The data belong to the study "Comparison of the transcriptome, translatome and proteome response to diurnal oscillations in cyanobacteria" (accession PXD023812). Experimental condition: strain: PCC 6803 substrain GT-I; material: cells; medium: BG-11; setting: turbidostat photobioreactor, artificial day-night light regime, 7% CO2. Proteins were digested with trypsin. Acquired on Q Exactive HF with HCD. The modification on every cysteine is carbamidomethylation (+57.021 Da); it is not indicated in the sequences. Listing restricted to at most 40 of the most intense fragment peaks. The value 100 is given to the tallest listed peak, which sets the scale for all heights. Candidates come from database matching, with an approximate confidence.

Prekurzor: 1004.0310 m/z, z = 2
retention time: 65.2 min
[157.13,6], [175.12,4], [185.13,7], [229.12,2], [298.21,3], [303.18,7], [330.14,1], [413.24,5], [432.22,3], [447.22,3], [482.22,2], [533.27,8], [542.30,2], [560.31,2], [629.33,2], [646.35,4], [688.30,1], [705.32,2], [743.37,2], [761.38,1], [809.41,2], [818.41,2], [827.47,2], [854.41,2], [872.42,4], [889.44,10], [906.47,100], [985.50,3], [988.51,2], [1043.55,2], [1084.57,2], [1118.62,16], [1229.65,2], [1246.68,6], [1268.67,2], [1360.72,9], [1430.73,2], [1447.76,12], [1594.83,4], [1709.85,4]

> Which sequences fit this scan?
#1 ALLDFSNQLVPYLTEQR - 0.99

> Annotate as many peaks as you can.
y7 (906.47); y9 (1118.62); y12 (1447.76); b8 (889.44); y11 (1360.72); y4 (533.27); b2 (185.13); y2 (303.18); y10 (1246.68); a2 (157.13); b4 (413.24); y1 (175.12); y5 (646.35); y13 (1594.83); b8-NH3 (872.42); y14 (1709.85); b9-NH3 (985.50); y3 (432.22); b3 (298.21); b5 (560.31); y8-NH3 (988.51); y6 (809.41); y12-NH3 (1430.73); b10-NH3 (1084.57); y10-NH3 (1229.65); int. LD (229.12); b7-H2O (743.37); b5-H2O (542.30); b6-H2O (629.33); int. SNQ (330.14); b7 (761.38)

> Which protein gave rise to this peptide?
Uncharacterized protein (sll7090, Q6ZEA8), residues 724 to 740.